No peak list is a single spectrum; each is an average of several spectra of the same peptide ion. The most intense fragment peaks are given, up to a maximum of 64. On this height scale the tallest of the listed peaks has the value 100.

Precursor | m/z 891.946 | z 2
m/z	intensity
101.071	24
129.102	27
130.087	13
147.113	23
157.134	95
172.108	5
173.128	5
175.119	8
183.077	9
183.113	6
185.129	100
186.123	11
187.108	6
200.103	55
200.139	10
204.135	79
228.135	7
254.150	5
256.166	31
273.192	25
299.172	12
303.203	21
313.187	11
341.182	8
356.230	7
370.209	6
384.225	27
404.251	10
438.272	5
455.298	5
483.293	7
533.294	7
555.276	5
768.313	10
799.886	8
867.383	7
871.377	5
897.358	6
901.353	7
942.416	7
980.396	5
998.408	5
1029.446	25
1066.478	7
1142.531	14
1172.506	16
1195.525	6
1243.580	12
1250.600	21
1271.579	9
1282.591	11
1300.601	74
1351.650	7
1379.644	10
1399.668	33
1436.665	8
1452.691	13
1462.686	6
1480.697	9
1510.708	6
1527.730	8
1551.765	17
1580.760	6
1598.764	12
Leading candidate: AIAQVGTISANSDETVGK with a sodium ion in place of a proton (+21.982 Da); the site is not settled
Confidence: secure, 99%
Other possibilities: none
Annotation: {"y1": 147.113, "y2": 204.135, "y3": 303.203, "y4": 404.251, "y5": 533.294, "y8": 871.377, "y9": 942.416, "y10": 1029.446, "y11": 1142.531, "y12": 1243.580, "y13": 1300.601, "y14": 1399.668, "y15": 1527.730, "y16": 1598.764, "y16 2+": 799.886, "b2": 185.129, "b3": 256.166, "b4": 384.225, "b5": 483.293, "b13": 1250.600, "b14": 1379.644, "b15": 1480.697, "y1-H2O": 129.102, "y1-NH3": 130.087, "y2-H2O": 186.123, "y2-NH3": 187.108, "y13-H2O": 1282.591, "y15-NH3": 1510.708, "y16-H2O": 1580.760, "b15-H2O": 1462.686, "a2": 157.134, "a4": 356.230, "a5": 455.298, "a14": 1351.650, "a15": 1452.691, "internal-AQ-CO": 172.108, "internal-AQ": 200.103, "internal-QV-CO": 200.139, "internal-QV": 228.135, "internal-AQV": 299.172, "internal-IAQ": 313.187, "imm(Q)": 101.071}

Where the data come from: Material from Escherichia coli was analysed. Peptides were fragmented with HCD.